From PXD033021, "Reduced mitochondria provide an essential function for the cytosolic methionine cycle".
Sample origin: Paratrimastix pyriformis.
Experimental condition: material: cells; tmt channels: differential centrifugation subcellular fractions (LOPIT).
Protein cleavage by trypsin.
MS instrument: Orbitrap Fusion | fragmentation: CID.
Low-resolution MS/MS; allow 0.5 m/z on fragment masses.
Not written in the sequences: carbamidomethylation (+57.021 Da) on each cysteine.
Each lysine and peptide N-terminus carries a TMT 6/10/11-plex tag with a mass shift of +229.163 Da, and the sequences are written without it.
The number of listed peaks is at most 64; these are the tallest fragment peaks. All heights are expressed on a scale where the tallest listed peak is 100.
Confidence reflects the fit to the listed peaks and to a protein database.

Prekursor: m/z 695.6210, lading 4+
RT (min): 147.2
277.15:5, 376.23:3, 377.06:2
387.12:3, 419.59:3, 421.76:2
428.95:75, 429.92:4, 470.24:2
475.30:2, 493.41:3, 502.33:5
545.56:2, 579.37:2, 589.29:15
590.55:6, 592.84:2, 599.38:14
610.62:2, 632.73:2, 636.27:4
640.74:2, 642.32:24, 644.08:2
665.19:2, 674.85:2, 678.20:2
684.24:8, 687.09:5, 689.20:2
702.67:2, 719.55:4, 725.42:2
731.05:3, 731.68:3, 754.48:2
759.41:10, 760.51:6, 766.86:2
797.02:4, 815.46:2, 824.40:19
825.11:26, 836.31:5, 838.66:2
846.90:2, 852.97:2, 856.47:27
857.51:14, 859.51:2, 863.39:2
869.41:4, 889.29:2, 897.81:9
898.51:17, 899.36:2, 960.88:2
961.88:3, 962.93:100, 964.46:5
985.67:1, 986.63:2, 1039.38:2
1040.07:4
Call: IAQW[+3.9949]QDPDHLPIFEPGLSDLVR (prob. 80%)
Assignments: y3 at 387.12, y8++ at 428.95, y9++ at 493.41, y4 at 502.33, y5 at 589.29, y6-H2O at 684.24, y7 at 759.41, y7 13C at 760.51, y14++ at 797.02, b12++ at 824.40, y8 at 856.47, y8 13C at 857.51, b13++ at 897.81, b14++ at 962.93